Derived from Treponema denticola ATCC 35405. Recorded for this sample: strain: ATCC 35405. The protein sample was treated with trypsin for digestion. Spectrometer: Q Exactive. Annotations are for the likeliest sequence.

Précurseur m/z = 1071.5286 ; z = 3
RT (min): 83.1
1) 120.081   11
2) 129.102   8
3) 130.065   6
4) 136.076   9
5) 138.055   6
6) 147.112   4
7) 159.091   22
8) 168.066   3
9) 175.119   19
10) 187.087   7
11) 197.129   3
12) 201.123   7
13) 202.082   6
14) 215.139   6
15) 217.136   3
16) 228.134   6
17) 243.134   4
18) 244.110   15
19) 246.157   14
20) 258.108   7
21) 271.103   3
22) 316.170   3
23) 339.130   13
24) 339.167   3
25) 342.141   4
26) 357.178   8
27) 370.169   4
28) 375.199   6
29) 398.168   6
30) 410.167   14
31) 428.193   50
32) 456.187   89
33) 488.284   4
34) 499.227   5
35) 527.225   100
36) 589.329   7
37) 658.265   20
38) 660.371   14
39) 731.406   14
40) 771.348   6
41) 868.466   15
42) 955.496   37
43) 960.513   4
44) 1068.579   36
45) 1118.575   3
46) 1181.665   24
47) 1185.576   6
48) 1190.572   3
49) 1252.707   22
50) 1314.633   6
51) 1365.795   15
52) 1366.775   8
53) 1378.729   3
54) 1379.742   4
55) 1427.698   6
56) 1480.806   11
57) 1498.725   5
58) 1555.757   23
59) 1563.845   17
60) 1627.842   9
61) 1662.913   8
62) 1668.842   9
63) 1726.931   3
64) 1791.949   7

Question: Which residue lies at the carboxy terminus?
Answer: Arginine (R)

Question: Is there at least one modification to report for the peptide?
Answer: Yes. To be listed: cyclisation to pyroglutamate on the N-terminus and oxidation on M16.

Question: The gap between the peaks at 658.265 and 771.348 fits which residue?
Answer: Gap of 113.083 observed, consistent with residue mass 113.084 for leucine or isoleucine (L/I).

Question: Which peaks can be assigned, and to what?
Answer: 175.119 -> y(1) +R, 246.157 -> y(2) +A, 375.199 -> y(3) +E, 488.284 -> y(4) +L, 589.329 -> y(5) +T, 660.371 -> y(6) +A, 731.406 -> y(7) +A, 868.466 -> y(8) +H, 955.496 -> y(9) +S, 1068.579 -> y(10) +I, 1181.665 -> y(11) +I, 1252.707 -> y(12) +A, 1365.795 -> y(13) +L, 1480.806 -> y(14) +D, 1627.842 -> y(15) +M(ox), 1726.931 -> y(16) +V, 456.187 -> b(4), 527.225 -> b(5) +A, 658.265 -> b(6) +M, 771.348 -> b(7) +L, 1563.845 -> y(15)-CH4SO, 1662.913 -> y(16)-CH4SO, 428.193 -> a(4), 499.227 -> a(5), 197.129 -> int. TL-H2O, 201.123 -> int. IS, 202.082 -> int. SN, 215.139 -> int. TL, 228.134 -> int. VQ, 243.134 -> int. LE, 244.110 -> int. GW, 258.108 -> int. QE, 316.170 -> int. AML, 339.167 -> int. VQE-H2O, 357.178 -> int. VQE, 159.091 -> immonium W

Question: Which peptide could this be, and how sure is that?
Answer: (pyro)-QTGWAMLASNSVQEVM(ox)DLAIISHAATLEAR
Estimated confidence: near certain, 99%

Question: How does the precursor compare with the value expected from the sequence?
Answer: Using the theoretical m/z of 1071.5287, one obtains an error of -0.1 ppm.

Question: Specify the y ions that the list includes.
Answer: y1, y2, y3, y4, y5, y6, y7, y8, y9, y10, y11, y12, y13, y14, y15 and y16.

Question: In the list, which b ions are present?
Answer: b4, b5, b6 and b7.